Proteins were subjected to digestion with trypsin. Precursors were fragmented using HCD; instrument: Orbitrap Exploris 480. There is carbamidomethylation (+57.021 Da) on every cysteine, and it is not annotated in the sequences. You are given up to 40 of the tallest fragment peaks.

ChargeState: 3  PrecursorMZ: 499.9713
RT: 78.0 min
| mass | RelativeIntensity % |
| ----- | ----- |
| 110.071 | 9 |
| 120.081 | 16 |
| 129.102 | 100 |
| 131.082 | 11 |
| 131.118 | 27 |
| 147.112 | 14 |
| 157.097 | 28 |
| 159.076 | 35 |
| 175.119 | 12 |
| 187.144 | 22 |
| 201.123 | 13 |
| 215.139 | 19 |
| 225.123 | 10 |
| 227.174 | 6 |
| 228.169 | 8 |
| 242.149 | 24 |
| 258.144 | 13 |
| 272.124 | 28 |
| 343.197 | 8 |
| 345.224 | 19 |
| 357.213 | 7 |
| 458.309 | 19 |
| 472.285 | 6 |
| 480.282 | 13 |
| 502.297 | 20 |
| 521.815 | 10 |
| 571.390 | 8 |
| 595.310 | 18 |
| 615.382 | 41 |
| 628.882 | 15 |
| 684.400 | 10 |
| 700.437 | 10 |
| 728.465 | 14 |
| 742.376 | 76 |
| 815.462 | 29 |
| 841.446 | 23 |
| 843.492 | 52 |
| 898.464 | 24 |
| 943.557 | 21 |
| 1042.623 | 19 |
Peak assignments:
175.12  y1
345.22  y3
458.31  y4
571.39  y5
700.44  y6
815.46  y7
943.56  y8
472.29  y8++
1042.62  y9
521.82  y9++
628.88  y11++
242.15  b2
343.20  b3
684.40  y12-NH3++
225.12  b2-NH3
Putative peptide: IQTIVKDELIAVR
Estimated confidence: tentative
Lower-ranked matches: IQTIVKDELLAVR, tentative
Observed mass: 1496.892 Da
Likely co-fragmented peptide: TGVFDGYIK (2+), giving y1 147.11, b2 159.08, b3 258.14, y4 480.28, y5 595.31, y6 742.38, y7 841.45, y8 898.46